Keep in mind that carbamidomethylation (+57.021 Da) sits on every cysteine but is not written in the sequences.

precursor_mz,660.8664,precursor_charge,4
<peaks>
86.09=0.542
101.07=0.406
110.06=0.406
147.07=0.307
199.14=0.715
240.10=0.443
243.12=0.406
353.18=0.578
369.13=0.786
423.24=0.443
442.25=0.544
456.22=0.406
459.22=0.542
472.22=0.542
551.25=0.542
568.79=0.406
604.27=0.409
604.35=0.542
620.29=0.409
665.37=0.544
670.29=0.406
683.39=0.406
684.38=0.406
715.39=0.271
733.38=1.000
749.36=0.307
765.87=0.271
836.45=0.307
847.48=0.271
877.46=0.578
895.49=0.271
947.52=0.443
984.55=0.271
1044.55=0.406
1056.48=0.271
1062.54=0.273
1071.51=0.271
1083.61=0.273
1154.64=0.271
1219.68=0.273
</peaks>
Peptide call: QALQELTQNQVVLLDTLEQEISK
Confidence in the match: 90%
Next best: -
Formula: C114H194N30O41
Calculated monoisotopic mass: 2639.4018 Da
Mass error: +13.1 ppm
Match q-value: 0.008
Stretches of unproven order: Q1-L6, T7-Q10, V11-L14, T16-L17, Q19-S22
Fragment annotation: imm. L/I = 86.09; a1 = 101.07; y1 = 147.07; b4-H2O = 423.24; y5 = 604.35; b6-H2O = 665.37; b6 = 683.39; y6-H2O = 715.39; y6 = 733.38; b15^2 = 847.48; b8-NH3 = 895.49; y8 = 947.52; y9 = 1062.54; b10 = 1154.64

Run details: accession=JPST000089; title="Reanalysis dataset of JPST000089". The sample analysed here came from Homo sapiens. Experimental condition: strain: TIG-120; material: dermal fibroblast cells. Digestion protease: trypsin. Instrument | TripleTOF 5600. MS2 resolution: low (0.5 m/z tolerance).